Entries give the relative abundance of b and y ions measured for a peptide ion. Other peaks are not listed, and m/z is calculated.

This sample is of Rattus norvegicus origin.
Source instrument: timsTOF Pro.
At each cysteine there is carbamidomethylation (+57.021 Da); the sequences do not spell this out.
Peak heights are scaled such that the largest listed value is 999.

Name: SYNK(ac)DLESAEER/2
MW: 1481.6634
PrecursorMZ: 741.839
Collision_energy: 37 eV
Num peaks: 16
251.1026 345 b2
304.1616 74 y2
365.1456 221 b3
433.2041 232 y3
504.2412 577 y4
535.2511 484 b4
591.2733 337 y5
650.2780 449 b5
720.3159 515 y6
763.3621 318 b6
833.4000 612 y7
892.4047 147 b7
948.4269 999 y8
1118.5323 178 y9
1179.5165 314 b10
1232.5753 182 y10

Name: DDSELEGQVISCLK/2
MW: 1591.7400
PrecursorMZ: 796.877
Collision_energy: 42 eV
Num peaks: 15
318.0932 999 b3
420.2275 274 y3
447.1358 637 b4
507.2596 400 y4
560.2198 200 b5
620.3436 81 y5
689.2625 377 b6
719.4120 303 y6
746.2839 659 b7
847.4706 392 y7
874.3425 696 b8
904.4921 651 y8
973.4109 318 b9
1033.5347 992 y9
1146.6188 340 y10

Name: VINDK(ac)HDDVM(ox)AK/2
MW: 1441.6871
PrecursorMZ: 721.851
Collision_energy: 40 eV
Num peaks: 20
213.1598 58 b2
218.1499 128 y2
327.2027 151 b3
365.1853 115 y3
442.2296 234 b4
464.2537 260 y4
579.2807 344 y5
612.3351 212 b5
694.3076 702 y6
749.3940 225 b6
831.3665 999 y7
864.4210 116 b7
979.4479 261 b8
1001.4720 431 y8
1078.5164 137 b9
1116.4990 150 y9
1225.5518 69 b10
1230.5419 134 y10
1296.5889 105 b11
1343.6260 15 y11

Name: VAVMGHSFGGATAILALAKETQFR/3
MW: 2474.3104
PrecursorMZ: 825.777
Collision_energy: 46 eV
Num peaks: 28
270.1812 448 b3
322.1874 310 y2
450.2459 700 y3
458.2432 373 b5
472.2263 362 b10^2
507.7449 580 b11^2
558.2687 999 b12^2
593.7873 833 b13^2
595.3021 385 b6
650.3293 678 b14^2
682.3341 258 b7
706.8714 299 b15^2
742.3900 132 b16^2
798.9319 390 b17^2
829.4025 247 b8
879.4683 103 y7
886.4240 230 b9
943.4454 126 b10
992.5524 379 y8
1013.5432 172 b21^2
1014.4825 626 b11
1063.5895 339 y9
1115.5303 281 b12
1176.6736 52 y10
1186.5674 919 b13
1289.7576 218 y11
1299.6514 316 b14
1483.7726 126 b16

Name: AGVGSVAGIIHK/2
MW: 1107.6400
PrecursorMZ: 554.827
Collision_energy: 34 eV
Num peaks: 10
228.1343 999 b3
285.1557 533 b4
372.1878 459 b5
397.2558 718 y3
471.2562 577 b6
510.3398 577 y4
638.3984 784 y6
881.5203 962 y9
962.5418 178 b11
980.5887 185 y10